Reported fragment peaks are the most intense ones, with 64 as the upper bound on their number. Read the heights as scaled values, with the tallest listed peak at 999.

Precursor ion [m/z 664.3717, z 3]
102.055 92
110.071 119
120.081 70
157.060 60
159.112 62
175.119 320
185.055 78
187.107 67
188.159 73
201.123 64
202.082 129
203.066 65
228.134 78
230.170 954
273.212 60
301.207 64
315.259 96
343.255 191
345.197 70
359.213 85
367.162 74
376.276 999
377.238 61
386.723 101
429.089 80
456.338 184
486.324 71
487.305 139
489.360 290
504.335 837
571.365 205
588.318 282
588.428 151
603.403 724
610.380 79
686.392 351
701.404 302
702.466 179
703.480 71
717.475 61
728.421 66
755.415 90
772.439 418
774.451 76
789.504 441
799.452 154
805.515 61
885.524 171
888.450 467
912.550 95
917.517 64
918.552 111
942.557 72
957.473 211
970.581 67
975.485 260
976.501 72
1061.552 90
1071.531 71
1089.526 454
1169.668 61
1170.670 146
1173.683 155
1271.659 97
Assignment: (+229.16)-ILDDSDSNISVVQK(+229.16) (prob. 99%)
Modifications: a TMT 6/10/11-plex tag on the N-terminus and a TMT 6/10/11-plex tag on K14
Formula: C80[13C]8H149N19[15N]2O30
Calculated mass: 1990.0988 Da
Cleavages seen: 12 of 13
Neutral mass: 1990.093 Da
Order not shown by the fragments: S5-D6
Fragment ions: 376.276 y1+; 230.170 cleaved tag; 504.335 y2+; 603.403 y3+; 888.450 b6+; 1089.526 b8+; 789.504 y5+; 686.392 b4+; 975.485 b7+; 957.473 b7-H2O+; 571.365 b3+; 343.255 b1+; 456.338 b2+; 702.466 y4+; 487.305 y2-NH3+; 202.082 int. SN; 315.259 a1+; 755.415 b5-H2O+; 185.055 int. DS-H2O; 228.134 int. NI; 486.324 y2-H2O+; 187.107 int. SV; 203.066 int. DS; 201.123 int. IS; 159.112 int. SV-CO

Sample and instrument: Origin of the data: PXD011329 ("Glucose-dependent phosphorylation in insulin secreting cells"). Species of origin: Rattus norvegicus. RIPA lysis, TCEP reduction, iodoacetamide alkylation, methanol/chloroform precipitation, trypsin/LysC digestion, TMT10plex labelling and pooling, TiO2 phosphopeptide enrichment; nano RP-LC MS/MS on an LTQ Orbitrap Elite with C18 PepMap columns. The proteins were cleaved with trypsin. Spectra from LTQ Orbitrap Elite.